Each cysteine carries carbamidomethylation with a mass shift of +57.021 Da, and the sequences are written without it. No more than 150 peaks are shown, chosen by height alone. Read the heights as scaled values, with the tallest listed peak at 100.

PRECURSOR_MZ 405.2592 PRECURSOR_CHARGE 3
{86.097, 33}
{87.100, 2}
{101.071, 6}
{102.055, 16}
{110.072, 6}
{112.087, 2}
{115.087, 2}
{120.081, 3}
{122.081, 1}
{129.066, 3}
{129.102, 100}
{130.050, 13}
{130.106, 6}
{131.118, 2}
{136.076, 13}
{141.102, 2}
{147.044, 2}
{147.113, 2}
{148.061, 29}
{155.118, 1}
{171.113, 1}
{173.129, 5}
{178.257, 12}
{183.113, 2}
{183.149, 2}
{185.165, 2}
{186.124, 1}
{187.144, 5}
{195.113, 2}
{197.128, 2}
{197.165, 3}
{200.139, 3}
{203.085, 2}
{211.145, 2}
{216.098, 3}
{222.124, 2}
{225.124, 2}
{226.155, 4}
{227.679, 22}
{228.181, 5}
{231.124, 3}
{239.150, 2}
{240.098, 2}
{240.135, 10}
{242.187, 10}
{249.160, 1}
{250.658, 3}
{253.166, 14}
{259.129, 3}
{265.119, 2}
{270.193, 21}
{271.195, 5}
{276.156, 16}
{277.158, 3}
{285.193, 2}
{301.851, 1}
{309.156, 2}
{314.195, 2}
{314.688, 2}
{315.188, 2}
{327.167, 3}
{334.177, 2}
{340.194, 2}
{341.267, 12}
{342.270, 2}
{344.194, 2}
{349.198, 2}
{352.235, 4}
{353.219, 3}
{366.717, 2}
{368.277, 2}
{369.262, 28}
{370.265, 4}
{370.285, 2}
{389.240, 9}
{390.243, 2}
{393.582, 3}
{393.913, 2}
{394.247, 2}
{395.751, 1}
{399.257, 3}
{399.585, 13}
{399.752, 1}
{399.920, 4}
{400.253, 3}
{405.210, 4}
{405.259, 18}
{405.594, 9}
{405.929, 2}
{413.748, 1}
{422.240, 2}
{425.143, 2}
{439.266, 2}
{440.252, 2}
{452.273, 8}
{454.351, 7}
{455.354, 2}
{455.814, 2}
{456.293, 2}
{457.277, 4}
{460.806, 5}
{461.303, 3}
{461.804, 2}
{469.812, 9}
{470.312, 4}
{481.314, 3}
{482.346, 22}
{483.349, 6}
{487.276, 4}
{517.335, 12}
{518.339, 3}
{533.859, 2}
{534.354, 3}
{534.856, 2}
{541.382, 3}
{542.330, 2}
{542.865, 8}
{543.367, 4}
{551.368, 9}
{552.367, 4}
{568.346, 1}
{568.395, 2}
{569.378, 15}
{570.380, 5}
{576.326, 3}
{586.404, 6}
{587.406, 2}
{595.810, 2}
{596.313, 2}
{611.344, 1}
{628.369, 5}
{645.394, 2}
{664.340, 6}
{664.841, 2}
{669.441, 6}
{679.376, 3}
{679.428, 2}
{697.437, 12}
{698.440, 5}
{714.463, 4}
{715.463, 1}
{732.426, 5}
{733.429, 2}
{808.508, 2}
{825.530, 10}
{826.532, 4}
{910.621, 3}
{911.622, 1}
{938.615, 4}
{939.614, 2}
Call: LRVLSQKLKE - high
Modifications: none
Theoretical neutral mass: 1212.7554 Da
Matched intensity: 58%
Bonds covered: 8 of 9
Protein's organism: Homo sapiens
Neutral mass: 1212.756 Da
Order not fixed by the main ion series: L1-R2
Fragment annotation: immonium L/I 86.097 | immonium L/I 13C 87.100 | immonium Q 101.071 | immonium E 102.055 | immonium R-NH3 112.087 | y1-H2O 130.050 | y1 148.061 | int. SQ 216.098 | int. KL 242.187 | y4-NH3 2+ 250.658 | b2-NH3 253.166 | y2-NH3 259.129 | b2 270.193 | b2 13C 271.195 | y2 276.156 | y2 13C 277.158 | b5 2+ 285.193 | y5-H2O 2+ 314.195 | y5-NH3 2+ 314.688 | y5-NH3 2+ 13C 315.188 | a3 341.267 | a3 13C 342.270 | int. SQK 344.194 | b3-NH3 352.235 | y6 2+ 366.717 | b3 369.262 | b3 13C 370.265 | y3 389.240 | y3 13C 390.243 | precursor-H2O 3+ 399.257 | precursor-NH3 3+ 399.585 | precursor-NH3 3+ 13C 399.920 | precursor-NH3 3+ 13C2 400.253 | precursor 3+ 405.259 | precursor 3+ 13C 405.594 | precursor 3+ 13C2 405.929 | a4 454.351 | a4 13C 455.354 | int. RVLS 456.293 | int. LSQK 457.277 | b8-H2O 2+ 460.806 | b8-H2O 2+ 13C 461.303 | b8-H2O 2+ 13C2 461.804 | b8 2+ 469.812 | b8 2+ 13C 470.312 | b4 482.346 | b4 13C 483.349 | y4 517.335 | y4 13C 518.339 | b9 2+ 533.859 | a5 541.382 | y9-NH3 2+ 542.330 | b5-H2O 551.368 | b5-H2O 13C 552.367 | b5 569.378 | b5 13C 570.380 | y5-NH3 628.369 | y5 645.394 | a6 669.441 | b6-H2O 679.428 | b6 697.437 | b6 13C 698.440 | y6 732.426 | y6 13C 733.429 | b7-NH3 808.508 | b7 825.530 | b7 13C 826.532 | a8 910.621 | a8 13C 911.622 | b8 938.615 | b8 13C 939.614

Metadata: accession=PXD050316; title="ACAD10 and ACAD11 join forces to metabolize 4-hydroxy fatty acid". In terms of species, the sample is from Homo sapiens. The sample: material: cell lysate affinity pull-down; extract: anti-HA pull-down. The peptides come from proteins digested with Glu-C. MS2 spectra: HCD, acquired on Orbitrap Fusion Lumos.